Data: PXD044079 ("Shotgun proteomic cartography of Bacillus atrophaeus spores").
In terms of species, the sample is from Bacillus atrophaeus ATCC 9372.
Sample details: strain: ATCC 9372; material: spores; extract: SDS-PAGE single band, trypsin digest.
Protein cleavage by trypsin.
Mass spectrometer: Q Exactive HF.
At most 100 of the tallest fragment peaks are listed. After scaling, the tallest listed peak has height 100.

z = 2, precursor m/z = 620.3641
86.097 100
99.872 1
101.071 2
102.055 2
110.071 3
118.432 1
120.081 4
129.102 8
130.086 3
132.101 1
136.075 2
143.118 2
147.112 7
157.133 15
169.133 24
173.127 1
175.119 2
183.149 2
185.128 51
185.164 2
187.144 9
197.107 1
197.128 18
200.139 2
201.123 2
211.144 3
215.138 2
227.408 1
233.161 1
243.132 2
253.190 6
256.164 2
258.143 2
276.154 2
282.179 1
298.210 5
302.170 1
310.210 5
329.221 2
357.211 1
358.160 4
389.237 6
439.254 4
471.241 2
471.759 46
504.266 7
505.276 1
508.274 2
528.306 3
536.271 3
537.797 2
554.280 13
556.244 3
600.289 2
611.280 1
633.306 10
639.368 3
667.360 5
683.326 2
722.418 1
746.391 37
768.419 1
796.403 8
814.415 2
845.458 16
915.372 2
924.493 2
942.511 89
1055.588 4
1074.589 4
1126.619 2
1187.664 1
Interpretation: LAIPVIEDLEK
Reliability: 99%
Could also be: n/a
Precursor mass error: +1.2 ppm; Intensity explained: 85%; From protein: Membrane serine protease Do (BATR1942_18270, A0ABN3ZEK9); Location: 276-286; Species: Bacillus atrophaeus; Order taken from the database: L1-A2
Matched peaks:
- 86.097: immonium L/I
- 102.055: immonium E
- 129.102: y1-H2O
- 130.086: y1-NH3
- 147.112: y1
- 157.133: a2
- 169.133: PV-CO internal
- 183.149: IP-CO internal
- 185.128: b2
- 197.128: PV internal
- 211.144: IP internal
- 215.138: IE-CO internal
- 243.132: IE internal
- 258.143: y2-H2O
- 276.154: y2
- 282.179: AIP internal
- 298.210: b3
- 310.210: IPV internal
- 358.160: IED internal
- 389.237: y3
- 439.254: PVIE internal
- 471.241: IEDL internal
- 471.759: y8^2
- 504.266: y4
- 528.306: y9^2
- 554.280: PVIED internal
- 633.306: y5
- 667.360: PVIEDL internal
- 746.391: y6
- 845.458: y7
- 924.493: y8-H2O
- 942.511: y8
- 1055.588: y9